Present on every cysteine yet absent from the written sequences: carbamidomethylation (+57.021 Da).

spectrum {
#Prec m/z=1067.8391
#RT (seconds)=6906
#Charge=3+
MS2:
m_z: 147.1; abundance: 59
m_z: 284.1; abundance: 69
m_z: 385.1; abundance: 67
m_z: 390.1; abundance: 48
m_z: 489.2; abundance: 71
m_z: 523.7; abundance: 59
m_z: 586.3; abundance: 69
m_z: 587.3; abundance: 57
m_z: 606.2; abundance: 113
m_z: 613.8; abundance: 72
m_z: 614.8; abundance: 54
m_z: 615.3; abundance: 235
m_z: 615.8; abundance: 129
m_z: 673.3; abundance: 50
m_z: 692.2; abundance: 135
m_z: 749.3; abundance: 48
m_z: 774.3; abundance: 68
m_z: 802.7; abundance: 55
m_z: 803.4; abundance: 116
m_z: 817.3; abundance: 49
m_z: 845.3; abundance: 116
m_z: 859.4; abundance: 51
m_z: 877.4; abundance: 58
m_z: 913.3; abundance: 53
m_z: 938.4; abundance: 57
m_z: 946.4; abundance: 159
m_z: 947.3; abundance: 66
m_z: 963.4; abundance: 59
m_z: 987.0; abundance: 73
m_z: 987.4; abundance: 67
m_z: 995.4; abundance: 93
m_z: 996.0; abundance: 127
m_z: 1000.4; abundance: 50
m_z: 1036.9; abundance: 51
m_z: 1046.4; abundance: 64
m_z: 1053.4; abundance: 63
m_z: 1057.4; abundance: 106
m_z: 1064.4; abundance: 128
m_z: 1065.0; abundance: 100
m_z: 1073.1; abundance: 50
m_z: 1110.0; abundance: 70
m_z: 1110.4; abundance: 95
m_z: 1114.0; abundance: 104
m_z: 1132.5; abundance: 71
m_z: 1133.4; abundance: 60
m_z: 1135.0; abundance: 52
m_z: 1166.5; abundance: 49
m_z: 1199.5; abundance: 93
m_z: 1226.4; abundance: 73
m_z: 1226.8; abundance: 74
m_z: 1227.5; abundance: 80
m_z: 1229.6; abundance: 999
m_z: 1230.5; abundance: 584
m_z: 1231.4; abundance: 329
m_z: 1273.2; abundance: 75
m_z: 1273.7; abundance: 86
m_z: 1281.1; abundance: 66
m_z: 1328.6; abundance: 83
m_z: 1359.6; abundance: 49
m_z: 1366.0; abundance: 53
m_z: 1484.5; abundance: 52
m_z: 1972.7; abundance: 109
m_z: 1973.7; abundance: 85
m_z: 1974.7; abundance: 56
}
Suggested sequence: SSM[Oxidation]YSQEEVLGKEPEYVPWTATSGPSGIR (probable)
Modifications: oxidation on M3
Calculated mass: 3200.4972 Da
Explained intensity: 55%
Bonds covered: 13 of 28
What each peak is: 1229.6 is y12 | 1230.5 is y12 13C | 615.3 is y12++ | 946.4 is y10 | 1064.4 is y20-NH3++ or y20-H2O++ | 845.3 is y9 | 1972.7 is b17 | 1057.4 is b9 | 1114.0 is y21-NH3++ or y21-H2O++ | 1199.5 is a11 | 1973.7 is b17 13C | 1328.6 is y13 | 1227.5 is b11 | 987.0 is b17++ | 1132.5 is y11 | 586.3 is y6 | 774.3 is y8 | 947.3 is y10 13C | 1133.4 is y11 13C | 147.1 is a2 | 877.4 is y24+++ | 1484.5 is b13 | 859.4 is y16++ | 673.3 is y7 | 1073.1 is y20++ | 1359.6 is y25++

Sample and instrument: Sampled organism(s): Mus musculus. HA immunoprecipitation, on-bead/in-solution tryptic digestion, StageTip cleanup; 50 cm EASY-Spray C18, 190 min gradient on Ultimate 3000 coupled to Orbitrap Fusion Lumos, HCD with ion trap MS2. Digestion protease: trypsin. MS instrument: Orbitrap Fusion Lumos | fragmentation: HCD. Fragment masses are of low resolution, good to about 0.5 m/z.